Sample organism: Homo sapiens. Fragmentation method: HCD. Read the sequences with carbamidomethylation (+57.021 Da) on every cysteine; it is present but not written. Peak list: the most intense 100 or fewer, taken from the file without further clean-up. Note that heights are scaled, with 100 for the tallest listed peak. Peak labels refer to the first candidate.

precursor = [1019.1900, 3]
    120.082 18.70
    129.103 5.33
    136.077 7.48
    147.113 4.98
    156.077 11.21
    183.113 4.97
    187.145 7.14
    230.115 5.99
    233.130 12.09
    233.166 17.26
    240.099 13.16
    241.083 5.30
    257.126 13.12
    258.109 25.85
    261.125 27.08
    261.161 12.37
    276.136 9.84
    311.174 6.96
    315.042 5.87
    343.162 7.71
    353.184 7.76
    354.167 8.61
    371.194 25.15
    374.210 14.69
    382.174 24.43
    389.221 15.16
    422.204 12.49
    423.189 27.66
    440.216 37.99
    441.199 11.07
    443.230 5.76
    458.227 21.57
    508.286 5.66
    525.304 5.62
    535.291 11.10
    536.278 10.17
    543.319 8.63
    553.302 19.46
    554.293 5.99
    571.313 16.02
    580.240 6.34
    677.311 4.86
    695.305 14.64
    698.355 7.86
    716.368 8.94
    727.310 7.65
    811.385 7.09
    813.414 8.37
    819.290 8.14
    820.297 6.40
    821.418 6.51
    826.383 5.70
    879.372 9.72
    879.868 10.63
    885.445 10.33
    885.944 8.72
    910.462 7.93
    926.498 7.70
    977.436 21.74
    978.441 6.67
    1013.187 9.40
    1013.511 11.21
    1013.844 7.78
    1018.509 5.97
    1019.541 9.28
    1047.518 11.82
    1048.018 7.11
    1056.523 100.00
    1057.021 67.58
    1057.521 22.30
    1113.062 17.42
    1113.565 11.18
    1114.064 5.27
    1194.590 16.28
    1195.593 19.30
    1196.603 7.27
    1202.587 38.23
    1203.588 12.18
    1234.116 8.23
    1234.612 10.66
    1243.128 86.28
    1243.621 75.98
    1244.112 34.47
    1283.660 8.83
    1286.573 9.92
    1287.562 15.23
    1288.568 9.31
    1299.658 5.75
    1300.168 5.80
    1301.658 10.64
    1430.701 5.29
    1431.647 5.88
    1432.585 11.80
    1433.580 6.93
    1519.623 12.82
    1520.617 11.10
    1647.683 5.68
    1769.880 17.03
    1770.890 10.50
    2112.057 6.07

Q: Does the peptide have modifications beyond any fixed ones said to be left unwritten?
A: None to report.

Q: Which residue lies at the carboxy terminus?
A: Histidine, symbol H.

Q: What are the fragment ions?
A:
156.077  y1
382.174  y3
695.305  y6
977.436  y9
1202.587  y11
1301.658  y12
1430.701  y13
1769.880  y16
885.445  y16++
2112.057  y20
1056.523  y20++
1113.062  y21++
1194.590  y22++
1243.128  y23++
1299.658  y24++
258.109  b2
371.194  b3
458.227  b4
571.313  b5
580.240  y5-H2O
1047.518  y20-H2O++
1234.116  y23-H2O++
240.099  b2-H2O
241.083  b2-NH3
353.184  b3-H2O
354.167  b3-NH3
440.216  b4-H2O
441.199  b4-NH3
553.302  b5-H2O
813.414  b7-H2O
926.498  b8-H2O
230.115  a2
543.319  a5
1013.187  prec-H2O+++
233.130  PY-CO internal
261.125  PY internal
343.162  PSGT internal
374.210  LPY internal
136.077  imm. Y
885.944  y16++ isotope
978.441  y9 isotope
1048.018  y20-H2O++ isotope
1057.021  y20++ isotope
1057.521  y20++ 2nd isotope
1113.565  y21++ isotope
1114.064  y21++ 2nd isotope
1203.588  y11 isotope
1234.612  y23-H2O++ isotope
1243.621  y23++ isotope
1244.112  y23++ 2nd isotope
1300.168  y24++ isotope
1770.890  y16 isotope

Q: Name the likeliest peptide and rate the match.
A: QELSLPYLPSGTPELEVPKPGQPSEPEH
Assignment confidence: near certain

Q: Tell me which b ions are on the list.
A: b2, b3, b4 and b5.

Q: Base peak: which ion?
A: At m/z 1056.523: y20++, corresponding to the last 20 residues (PSGTPELEVPKPGQPSEPEH), charge 2+.

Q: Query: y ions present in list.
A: y1, y3, y6, y9, y11, y12, y13, y16, y20, y21, y22, y23 and y24.

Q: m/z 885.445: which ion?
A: The peak at m/z 885.445 comes from y16++, that is, the last 16 residues (PELEVPKPGQPSEPEH), charge 2+.